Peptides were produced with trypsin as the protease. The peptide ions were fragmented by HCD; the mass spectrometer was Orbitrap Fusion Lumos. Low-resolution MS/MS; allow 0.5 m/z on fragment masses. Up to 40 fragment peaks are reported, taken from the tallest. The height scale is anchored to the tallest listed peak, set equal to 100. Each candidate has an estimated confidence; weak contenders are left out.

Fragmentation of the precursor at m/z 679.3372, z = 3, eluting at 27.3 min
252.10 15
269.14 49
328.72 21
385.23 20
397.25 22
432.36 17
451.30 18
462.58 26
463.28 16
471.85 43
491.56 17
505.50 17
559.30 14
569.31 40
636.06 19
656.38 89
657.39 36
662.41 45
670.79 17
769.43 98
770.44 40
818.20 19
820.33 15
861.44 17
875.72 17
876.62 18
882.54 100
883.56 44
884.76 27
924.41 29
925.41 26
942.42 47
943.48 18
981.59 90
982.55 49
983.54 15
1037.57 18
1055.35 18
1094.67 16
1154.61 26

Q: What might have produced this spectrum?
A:
1) MHQSQENSIVIISHQER 99%

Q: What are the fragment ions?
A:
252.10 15 none
269.14 49 b2
328.72 21 y5++
385.23 20 y6++
397.25 22 b3
432.36 17 y3
451.30 18 none
462.58 26 none
463.28 16 none
471.85 43 b8++
491.56 17 y8++
505.50 17 none
559.30 14 none
569.31 40 y4
636.06 19 y16+++
656.38 89 y5
657.39 36 y5 isotope
662.41 45 none
670.79 17 none
769.43 98 y6
770.44 40 y6 isotope
818.20 19 none
820.33 15 y14++
861.44 17 none
875.72 17 y15-H2O++
876.62 18 none
882.54 100 y7
883.56 44 y7 isotope
884.76 27 none
924.41 29 b8-H2O
925.41 26 none
942.42 47 b8
943.48 18 b8 isotope
981.59 90 y8
982.55 49 y8 isotope
983.54 15 none
1037.57 18 none
1055.35 18 b9
1094.67 16 y9
1154.61 26 b10

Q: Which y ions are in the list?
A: y3, y4, y5, y6, y7, y8, y9, y14 and y16.

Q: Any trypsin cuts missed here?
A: No missed sites.

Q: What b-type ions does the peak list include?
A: b2, b3, b8, b9 and b10.